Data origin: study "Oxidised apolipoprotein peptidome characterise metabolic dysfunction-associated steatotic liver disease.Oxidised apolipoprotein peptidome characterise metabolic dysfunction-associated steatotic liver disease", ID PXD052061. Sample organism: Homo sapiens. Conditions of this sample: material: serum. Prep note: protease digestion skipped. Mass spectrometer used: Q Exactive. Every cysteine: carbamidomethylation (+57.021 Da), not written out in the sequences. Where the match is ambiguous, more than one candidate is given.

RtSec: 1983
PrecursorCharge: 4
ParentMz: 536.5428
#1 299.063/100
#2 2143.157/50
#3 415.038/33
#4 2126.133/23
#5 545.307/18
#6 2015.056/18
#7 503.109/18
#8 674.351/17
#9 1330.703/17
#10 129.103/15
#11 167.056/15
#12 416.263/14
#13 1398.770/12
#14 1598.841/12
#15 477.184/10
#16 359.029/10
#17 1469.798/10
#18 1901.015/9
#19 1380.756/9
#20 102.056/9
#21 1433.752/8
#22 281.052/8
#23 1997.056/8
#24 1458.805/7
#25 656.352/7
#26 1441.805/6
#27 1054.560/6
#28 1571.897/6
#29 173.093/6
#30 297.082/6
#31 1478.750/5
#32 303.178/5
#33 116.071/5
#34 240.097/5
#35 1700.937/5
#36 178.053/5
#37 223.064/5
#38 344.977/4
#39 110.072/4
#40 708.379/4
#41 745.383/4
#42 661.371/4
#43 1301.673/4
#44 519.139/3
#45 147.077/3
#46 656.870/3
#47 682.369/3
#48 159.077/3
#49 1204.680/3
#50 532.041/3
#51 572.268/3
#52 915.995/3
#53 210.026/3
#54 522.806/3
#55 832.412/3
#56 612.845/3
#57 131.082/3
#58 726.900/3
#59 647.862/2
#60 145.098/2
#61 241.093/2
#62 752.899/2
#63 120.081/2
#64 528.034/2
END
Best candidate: KNAEELKARISASAEELRQ, probability 99%
PTMs: none | Calculated mass: 2142.1393 Da | Share of listed intensity explained: 42% | Backbone bonds with an ion: 13 of 18 | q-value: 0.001 | Protein match: Apolipoprotein A-IV (APOA4, P06727) | Protein's organism: Homo sapiens | Observed mass: 2142.142 Da
Annotated peaks: 2143.157 (prec); 545.307 (y4); 2015.056 (y18); 674.351 (y5); 1330.703 (y12); 416.263 (y3); 1398.770 (b13); 1598.841 (b15); 1469.798 (b14); 1901.015 (y17); 1380.756 (b13-H2O); 102.056 (imm E); 1997.056 (b18); 1458.805 (y13); 1441.805 (a14); 1571.897 (y14); 303.178 (y2); 1700.937 (y15); 745.383 (y6); 147.077 (y1); 532.041 (prec-H2O++++); 572.268 (b5); 832.412 (y7); 726.900 (b14-NH3++); 647.862 (b12-NH3++)